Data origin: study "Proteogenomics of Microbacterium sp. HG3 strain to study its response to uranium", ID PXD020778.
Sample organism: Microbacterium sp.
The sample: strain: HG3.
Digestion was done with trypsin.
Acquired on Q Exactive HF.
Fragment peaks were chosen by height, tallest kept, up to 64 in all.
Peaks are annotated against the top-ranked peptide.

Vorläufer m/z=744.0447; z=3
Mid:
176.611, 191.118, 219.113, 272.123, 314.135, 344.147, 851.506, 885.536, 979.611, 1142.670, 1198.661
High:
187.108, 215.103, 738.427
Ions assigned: 738.43: y7, 851.51: y8 +L, 979.61: y9 +K, 1142.67: y10 +Y, 215.10: b2 +DV, 344.15: b3 +E, 187.11: a2, 272.12: internal DGV
Best candidate: DVEDGVADGMVYKLPLAANPR
Estimated probability: 90%
Other contenders: none
Mods: none; Molecular formula: C97H156N26O32S; Mass error: +1.0 ppm; Backbone bonds with an ion: 6 of 20; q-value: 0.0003; Neutral mass: 2229.112 Da; Order not fixed by the main ion series: D1-V2, D4-V11, P15-R21